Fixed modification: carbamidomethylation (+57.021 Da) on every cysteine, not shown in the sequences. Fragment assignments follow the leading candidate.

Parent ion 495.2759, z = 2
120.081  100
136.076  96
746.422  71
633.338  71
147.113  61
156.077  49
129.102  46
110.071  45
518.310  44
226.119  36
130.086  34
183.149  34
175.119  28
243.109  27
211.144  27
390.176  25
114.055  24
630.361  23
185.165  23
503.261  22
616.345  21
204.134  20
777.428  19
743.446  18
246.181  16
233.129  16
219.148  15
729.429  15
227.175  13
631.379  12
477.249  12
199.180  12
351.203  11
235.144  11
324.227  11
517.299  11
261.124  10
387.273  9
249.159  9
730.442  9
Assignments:
mz,ion
175.119,y1
387.273,y3
518.310,y4
633.338,y5
746.422,y6
226.119,b3-H2O
Peptide: GSVLDMVLR
Estimated confidence: 99%
Elemental formula: C42H76N12O13S
Theoretical neutral mass: 988.5376 Da
Precursor mass error: -0.3 ppm
Matched intensity: 22%
Bonds covered: 5 of 8
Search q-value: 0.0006
Protein match: Fanconi anemia group I protein homolog (Fanci, Q8K368)
Location: 1290-1298
Protein's organism: Mus musculus
Observed mass: 988.537 Da
Order not shown by the fragments: G1-V3, V7-L8

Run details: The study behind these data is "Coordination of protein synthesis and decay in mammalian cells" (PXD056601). Species sampled: Mus musculus. Cleavage enzyme: trypsin. Data were collected with HCD fragmentation on Orbitrap Exploris 480.